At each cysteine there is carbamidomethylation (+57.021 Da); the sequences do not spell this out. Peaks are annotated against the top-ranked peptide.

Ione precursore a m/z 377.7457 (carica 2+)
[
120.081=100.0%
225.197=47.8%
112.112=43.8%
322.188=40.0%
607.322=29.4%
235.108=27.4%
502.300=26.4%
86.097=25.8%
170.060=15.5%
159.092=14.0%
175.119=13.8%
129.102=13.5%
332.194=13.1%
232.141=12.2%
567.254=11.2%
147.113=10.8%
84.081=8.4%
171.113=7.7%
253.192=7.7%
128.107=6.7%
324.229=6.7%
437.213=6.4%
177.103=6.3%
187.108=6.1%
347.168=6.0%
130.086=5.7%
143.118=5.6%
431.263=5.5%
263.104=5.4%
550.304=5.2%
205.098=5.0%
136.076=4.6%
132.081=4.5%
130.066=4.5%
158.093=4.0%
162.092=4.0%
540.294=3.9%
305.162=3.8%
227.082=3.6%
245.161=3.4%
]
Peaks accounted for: imm(K-17) (84.081); imm(L/I) (86.097); a1 (112.112); y1-18 (129.102); y1-17 (130.086); y1 (147.113); a2 (225.197); b2 (253.192); b3 (324.229); y3 (332.194); y4 (431.263); y5 (502.300)
ID: [Delta:H(2)C(2)]-LIAVGQK
Confidence: 85%
Modifications: an acetaldehyde adduct on the N-terminus
Precursor mass error: +2.6 ppm
Explained intensity: 37%
Bonds covered: 4 of 6
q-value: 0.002
Source protein: Ommochrome-binding protein-like (A0A8R2QZG2)
Residues: 180-186
Species: Bombyx mori
Neutral mass: 753.477 Da

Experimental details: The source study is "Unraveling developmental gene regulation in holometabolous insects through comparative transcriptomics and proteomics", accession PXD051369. Species: Bombyx mori. Cleaved with trypsin. Measured on Orbitrap Exploris 480 (HCD).